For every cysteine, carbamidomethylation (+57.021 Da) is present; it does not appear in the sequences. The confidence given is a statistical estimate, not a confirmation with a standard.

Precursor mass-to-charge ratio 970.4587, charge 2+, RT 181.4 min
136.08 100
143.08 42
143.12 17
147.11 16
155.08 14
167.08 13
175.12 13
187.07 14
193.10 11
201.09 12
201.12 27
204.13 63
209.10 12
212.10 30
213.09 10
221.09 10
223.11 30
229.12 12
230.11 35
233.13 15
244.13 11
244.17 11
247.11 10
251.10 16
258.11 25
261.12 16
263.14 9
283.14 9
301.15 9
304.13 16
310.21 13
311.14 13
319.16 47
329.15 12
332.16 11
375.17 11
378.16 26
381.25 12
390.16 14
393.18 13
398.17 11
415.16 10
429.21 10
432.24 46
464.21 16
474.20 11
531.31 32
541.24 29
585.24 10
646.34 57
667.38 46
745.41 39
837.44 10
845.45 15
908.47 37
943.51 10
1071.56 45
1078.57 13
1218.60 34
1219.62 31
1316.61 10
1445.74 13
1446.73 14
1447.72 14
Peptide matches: {"AAEGYTQFYYVDVLDGK selected as M+1": 0.90}
Theoretical neutral mass: 1937.9047 Da; Intensity explained: 60%; From protein: Mucin-12 (MUC12, Q9UKN1); Residues whose order the peaks leave open: E3-G4, T6-Q7, F8-Y9
Annotated peaks: Imm-Y = 136.08 | b2 = 143.08 | y1 = 147.11 | internal-EG = 187.07 | internal-GY-CO = 193.10 | internal-AE = 201.09 | internal-LD-CO = 201.12 | y2 = 204.13 | internal-TQ-H2O = 212.10 | internal-GY = 221.09 | internal-LD = 229.12 | internal-TQ = 230.11 | a3 = 244.13 | internal-AEG = 258.11 | internal-YV = 263.14 | y3-H2O = 301.15 | b4-H2O = 311.14 | y3 = 319.16 | b4 = 329.15 | internal-YTQ-H2O = 375.17 | internal-YVD = 378.16 | internal-YTQ = 393.18 | y4 = 432.24 | b5-H2O = 474.20 | y5 = 531.31 | y6 = 646.34 | y7 = 745.41 | y8 = 908.47 | y10 = 1218.60 | y12 = 1447.72

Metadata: Organism of origin: Homo sapiens. The sample: material: colon mucosa biopsy; clinical group: rheumatoid arthritis, gastrointestinal healthy; method: label-free LC-MS/MS, Q Exactive Plus, positive DDA. The sample was digested using trypsin. Dissociation method: HCD.